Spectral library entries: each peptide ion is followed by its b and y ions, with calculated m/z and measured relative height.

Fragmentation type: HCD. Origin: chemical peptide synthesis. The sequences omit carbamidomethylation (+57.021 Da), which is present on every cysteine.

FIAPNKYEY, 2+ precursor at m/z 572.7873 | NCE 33
182.081 (29) "y1"
261.160 (100) "b2"
311.124 (2) "y2"
332.197 (13) "b3"
407.193 (49) "y6++"
442.711 (6) "y7++"
474.187 (2) "y3"
602.282 (19) "y4"
716.325 (13) "y5"
813.378 (42) "y6"
834.451 (3) "b7"
884.415 (41) "y7"
963.493 (4) "b8"

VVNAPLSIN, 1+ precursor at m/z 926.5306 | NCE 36
133.061 (26) "y1"
199.144 (50) "b2"
246.145 (9) "y2"
313.187 (100) "b3"
333.177 (7) "y3"
384.224 (27) "b4"
446.261 (2) "y4"
481.277 (8) "b5"
543.314 (31) "y5"
594.361 (2) "b6"
614.351 (3) "y6"
681.393 (3) "b7"

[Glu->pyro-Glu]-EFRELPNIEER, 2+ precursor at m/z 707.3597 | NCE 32
175.119 (59) "y1"
259.108 (6) "b2"
304.162 (100) "y2"
377.698 (1) "b6++"
379.196 (9) "y6++"
415.209 (15) "b3"
433.204 (9) "y3"
434.719 (2) "b7++"
435.738 (2) "y7++"
491.261 (3) "b8++"
544.251 (13) "b4"
546.288 (4) "y4"
555.783 (1) "b9++"
578.309 (4) "y9++"
657.336 (27) "b5"
660.331 (5) "y5"
757.384 (77) "y6"
868.431 (22) "b7"
870.468 (16) "y7"
981.515 (14) "b8"
999.511 (12) "y8"
1110.558 (40) "b9"
1239.600 (17) "b10"

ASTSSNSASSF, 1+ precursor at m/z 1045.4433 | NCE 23
253.118 (2) "y2"
340.150 (3) "y3"
498.219 (8) "y5"
548.231 (36) "b6"
612.262 (35) "y6"
635.263 (55) "b7"
699.294 (37) "y7"
706.300 (100) "b8"
786.326 (34) "y8"
793.332 (83) "b9"
880.364 (69) "b10"
887.374 (34) "y9"
974.406 (8) "y10"

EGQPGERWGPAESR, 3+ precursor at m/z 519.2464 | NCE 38
175.119 (8) "y1"
187.071 (2) "b2"
262.151 (26) "y2"
280.145 (4) "y5++"
315.130 (2) "b3"
391.194 (3) "y3"
479.746 (8) "y8++"
544.268 (4) "y9++"
559.283 (9) "y5"
572.778 (29) "y10++"
616.305 (10) "y6"
621.305 (100) "y11++"
685.334 (1) "y12++"
713.845 (4) "y13++"
802.384 (8) "y7"

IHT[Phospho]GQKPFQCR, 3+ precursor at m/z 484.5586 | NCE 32
175.119 (10) "y1"
251.150 (4) "b2"
335.150 (9) "y2"
354.168 (51) "y5++"
418.216 (9) "y6++"
463.208 (31) "y3"
482.245 (2) "y7++"
510.756 (47) "y8++"
610.277 (44) "y4"
707.329 (100) "y5"
835.424 (11) "y6"
963.483 (3) "y7"
1020.504 (9) "y8"

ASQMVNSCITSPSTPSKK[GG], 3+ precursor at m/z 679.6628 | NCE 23
131.081 (4) "y1++"
159.076 (8) "b2"
261.156 (7) "y1"
287.135 (19) "b3"
287.171 (10) "y4++"
337.695 (3) "y5++"
389.251 (3) "y2"
418.175 (20) "b4"
429.738 (94) "y7++"
473.254 (28) "y8++"
476.283 (2) "y3"
517.244 (26) "b5"
523.777 (9) "y9++"
573.336 (58) "y4"
580.320 (4) "y10++"
631.287 (9) "b6"
660.335 (7) "y11++"
703.851 (15) "y12++"
718.319 (5) "b7"
760.872 (45) "y13++"
810.406 (48) "y14++"
858.468 (100) "y7"
875.927 (60) "y15++"
878.349 (9) "b8"
939.956 (18) "y16++"
945.500 (27) "y8"
983.472 (3) "y17++"
991.434 (8) "b9"
1046.548 (24) "y9"
1092.481 (6) "b10"
1159.632 (3) "y10"
1179.513 (8) "b11"

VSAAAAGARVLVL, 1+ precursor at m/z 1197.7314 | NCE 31
400.219 (11) "b5"
471.256 (23) "b6"
528.278 (14) "b7"
599.315 (23) "b8"
599.424 (13) "y5"
727.482 (9) "y7"
755.416 (68) "b9"
798.520 (14) "y8"
854.484 (16) "b10"
869.557 (11) "y9"
940.594 (10) "y10"
967.568 (19) "b11"
1011.631 (12) "y11"
1066.637 (100) "b12"

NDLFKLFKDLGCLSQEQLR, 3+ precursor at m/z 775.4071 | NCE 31
175.119 (11) "y1"
288.203 (7) "y2"
416.262 (9) "y3"
437.243 (3) "y7++"
517.258 (9) "y8++"
545.304 (20) "y4"
545.769 (3) "y9++"
561.303 (5) "b9++"
602.311 (6) "y10++"
617.845 (5) "b10++"
646.356 (3) "b11++"
673.363 (24) "y5"
726.371 (5) "b12++"
760.395 (100) "y6"
826.429 (4) "b14++"
873.479 (44) "y7"
1006.572 (17) "b8"
1033.510 (25) "y8"
1090.531 (59) "y9"
1121.599 (12) "b9"
1203.615 (7) "y10"
1234.683 (5) "b10"
1291.704 (3) "b11"
1318.642 (8) "y11"
1451.735 (3) "b12"

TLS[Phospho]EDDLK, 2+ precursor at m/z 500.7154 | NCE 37
147.113 (98) "y1"
215.139 (43) "b2"
260.197 (100) "y2"
375.224 (28) "y3"
490.251 (25) "y4"
619.293 (13) "y5"
786.292 (14) "y6"

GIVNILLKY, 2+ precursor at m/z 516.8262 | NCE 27
171.113 (49) "b2"
182.081 (49) "y1"
270.181 (17) "b3"
310.176 (59) "y2"
384.224 (12) "b4"
423.260 (35) "y3"
431.773 (15) "y7++"
497.308 (18) "b5"
536.344 (43) "y4"
610.392 (22) "b6"
649.428 (28) "y5"
723.476 (21) "b7"
763.471 (83) "y6"
862.540 (100) "y7"

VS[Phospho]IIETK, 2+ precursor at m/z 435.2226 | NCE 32
147.113 (20) "y1"
245.647 (2) "y4++"
248.160 (100) "y2"
267.074 (8) "b2"
377.203 (46) "y3"
490.287 (58) "y4"
603.371 (16) "y5"
770.370 (9) "y6"

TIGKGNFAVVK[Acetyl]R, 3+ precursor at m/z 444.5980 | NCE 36
175.119 (35) "y1"
215.139 (15) "b2"
222.650 (2) "y3++"
345.224 (22) "y2"
444.293 (93) "y3"
530.817 (2) "y9++"
543.361 (100) "y4"
559.327 (5) "y10++"
571.320 (7) "b6"
614.398 (42) "y5"
718.388 (7) "b7"
761.467 (21) "y6"
789.425 (2) "b8"
875.510 (9) "y7"
932.531 (41) "y8"